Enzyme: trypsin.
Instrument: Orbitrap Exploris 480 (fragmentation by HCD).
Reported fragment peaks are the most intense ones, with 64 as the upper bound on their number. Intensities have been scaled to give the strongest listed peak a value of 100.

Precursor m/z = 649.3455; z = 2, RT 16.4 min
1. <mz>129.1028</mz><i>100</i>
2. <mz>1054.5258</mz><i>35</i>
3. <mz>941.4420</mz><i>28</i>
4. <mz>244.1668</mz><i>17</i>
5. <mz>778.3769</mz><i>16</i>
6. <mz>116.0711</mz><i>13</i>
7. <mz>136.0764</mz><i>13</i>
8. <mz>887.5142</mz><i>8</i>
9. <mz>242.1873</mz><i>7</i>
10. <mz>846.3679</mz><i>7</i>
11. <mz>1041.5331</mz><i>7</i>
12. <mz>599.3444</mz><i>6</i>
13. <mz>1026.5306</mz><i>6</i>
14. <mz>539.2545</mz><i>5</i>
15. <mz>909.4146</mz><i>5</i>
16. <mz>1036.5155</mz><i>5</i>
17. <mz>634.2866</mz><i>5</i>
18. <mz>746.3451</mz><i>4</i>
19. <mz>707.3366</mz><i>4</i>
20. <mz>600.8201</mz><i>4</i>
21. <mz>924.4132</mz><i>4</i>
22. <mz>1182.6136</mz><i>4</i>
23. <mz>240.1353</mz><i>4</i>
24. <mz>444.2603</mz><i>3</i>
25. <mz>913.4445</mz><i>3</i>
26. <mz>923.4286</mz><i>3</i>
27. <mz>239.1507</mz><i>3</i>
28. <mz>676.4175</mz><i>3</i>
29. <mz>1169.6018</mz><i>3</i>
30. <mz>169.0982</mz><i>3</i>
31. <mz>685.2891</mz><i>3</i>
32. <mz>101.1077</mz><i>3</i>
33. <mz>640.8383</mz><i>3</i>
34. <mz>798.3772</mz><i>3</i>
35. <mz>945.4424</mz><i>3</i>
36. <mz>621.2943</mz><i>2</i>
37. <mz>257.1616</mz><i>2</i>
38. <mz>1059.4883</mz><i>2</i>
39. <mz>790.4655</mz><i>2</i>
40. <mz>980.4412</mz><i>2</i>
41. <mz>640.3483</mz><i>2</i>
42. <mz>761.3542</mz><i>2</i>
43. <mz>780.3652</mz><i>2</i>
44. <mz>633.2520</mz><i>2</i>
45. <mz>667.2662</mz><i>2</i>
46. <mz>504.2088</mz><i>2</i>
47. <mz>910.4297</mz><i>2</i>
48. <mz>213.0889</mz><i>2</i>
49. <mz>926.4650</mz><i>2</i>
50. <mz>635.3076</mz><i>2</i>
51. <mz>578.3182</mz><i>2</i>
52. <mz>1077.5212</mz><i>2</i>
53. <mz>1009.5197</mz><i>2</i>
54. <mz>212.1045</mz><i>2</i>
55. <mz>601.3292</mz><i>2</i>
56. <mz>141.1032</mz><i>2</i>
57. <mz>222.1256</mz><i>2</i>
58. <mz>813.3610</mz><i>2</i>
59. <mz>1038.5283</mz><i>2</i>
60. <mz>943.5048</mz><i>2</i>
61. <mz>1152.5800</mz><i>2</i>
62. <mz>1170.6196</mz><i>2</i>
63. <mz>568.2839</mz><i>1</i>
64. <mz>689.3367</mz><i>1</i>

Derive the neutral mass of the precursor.
1296.676 Da. Working: subtract the proton mass 1.00728 from the m/z, then multiply by 2.

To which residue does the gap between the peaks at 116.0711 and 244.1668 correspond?
Gap: 128.0957 | Match: lysine (K) | Residue mass: 128.0950

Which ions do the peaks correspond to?
116.07 y1, 244.17 y2, 1041.53 y9, 257.16 b2, 707.34 b6, 778.38 b7, 941.44 b8, 1054.53 b9, 1182.61 b10, 239.15 b2-H2O, 240.14 b2-NH3, 761.35 b7-NH3, 923.43 b8-H2O, 924.41 b8-NH3, 1036.52 b9-H2O, 101.11 a1, 913.44 a8, 1026.53 a9, 640.84 p-NH3^2+, 242.19 IK internal, 136.08 immonium Y

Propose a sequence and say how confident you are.
KQTEGYAYIKP
ID confidence: 99%

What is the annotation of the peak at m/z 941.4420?
The peak at m/z 941.4420 comes from b8, that is, the first 8 residues (KQTEGYAY), charge 1+.

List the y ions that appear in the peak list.
y1, y2 and y9.

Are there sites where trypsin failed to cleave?
1 missed, following K1.

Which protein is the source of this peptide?
Uncharacterized protein (SAMN02745219_02731, A0A1M6JXW8, Desulfofundulus thermosubterraneus), residues 118 to 128.